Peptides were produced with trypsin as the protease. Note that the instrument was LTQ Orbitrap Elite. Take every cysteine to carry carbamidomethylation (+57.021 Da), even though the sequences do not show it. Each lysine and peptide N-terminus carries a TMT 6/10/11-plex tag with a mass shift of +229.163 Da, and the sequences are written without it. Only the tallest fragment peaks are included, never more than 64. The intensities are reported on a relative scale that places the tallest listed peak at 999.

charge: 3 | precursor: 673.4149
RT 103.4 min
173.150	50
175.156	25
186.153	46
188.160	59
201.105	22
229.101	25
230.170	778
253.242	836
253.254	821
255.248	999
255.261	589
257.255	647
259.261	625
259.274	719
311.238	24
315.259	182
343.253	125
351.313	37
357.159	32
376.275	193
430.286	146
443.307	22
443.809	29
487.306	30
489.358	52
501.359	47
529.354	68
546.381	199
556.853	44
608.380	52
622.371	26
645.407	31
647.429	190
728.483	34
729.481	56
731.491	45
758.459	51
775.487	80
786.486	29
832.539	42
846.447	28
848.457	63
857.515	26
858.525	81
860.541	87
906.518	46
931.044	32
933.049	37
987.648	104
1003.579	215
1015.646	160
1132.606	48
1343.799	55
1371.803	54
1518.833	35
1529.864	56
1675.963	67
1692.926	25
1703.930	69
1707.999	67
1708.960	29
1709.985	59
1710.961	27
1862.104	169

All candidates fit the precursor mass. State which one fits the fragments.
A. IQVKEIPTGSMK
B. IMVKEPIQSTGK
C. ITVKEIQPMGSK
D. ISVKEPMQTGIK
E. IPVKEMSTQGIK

Selected: D, ISVKEPMQTGIK. Totals of matched b and y ions: 3 for A, 3 for B, 3 for C, 18 for D and 8 for E.

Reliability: near certain, 99%
Labelled peaks: 230.170 = intact tag, 315.259 = a(1), 343.253 = b(1), 357.159 = internal PMQ, 376.275 = y(1), 430.286 = b(2), 443.809 = b(4) 2+, 489.358 = y(2), 501.359 = a(3), 529.354 = b(3), 546.381 = y(3), 556.853 = b(6) 2+, 622.371 = b(7) 2+, 647.429 = y(4), 758.459 = y(5)-NH3, 775.487 = y(5), 906.518 = y(6), 1003.579 = y(7), 1015.646 = b(5), 1132.606 = y(8), 1371.803 = b(8), 1529.864 = b(10), 1675.963 = y(11)